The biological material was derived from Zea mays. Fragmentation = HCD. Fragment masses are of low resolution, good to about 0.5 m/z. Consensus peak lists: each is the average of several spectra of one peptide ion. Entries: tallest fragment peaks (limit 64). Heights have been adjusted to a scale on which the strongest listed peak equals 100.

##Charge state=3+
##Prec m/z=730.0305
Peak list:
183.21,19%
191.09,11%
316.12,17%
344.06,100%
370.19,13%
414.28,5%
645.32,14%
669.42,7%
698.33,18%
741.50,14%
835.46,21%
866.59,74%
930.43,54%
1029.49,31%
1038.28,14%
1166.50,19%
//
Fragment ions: 316.12: a3, 344.06: b3, 414.28: y4-NH3, 645.32: y6, 698.33: y13 2+, 741.50: y14 2+, 866.59: y16 2+, 930.43: y9, 1029.49: y10, 1038.28: y19 2+, 1166.50: y11
Candidate sequences:
1) LDDISYSDLHVGDIVDGQVK (probable, 90%)
Mods: none; Calculated monoisotopic mass: 2187.0695 Da; Share of listed intensity explained: 84%; Residues the ladder does not order: S5-Y6, D8-L9, G12-I14, V15-K20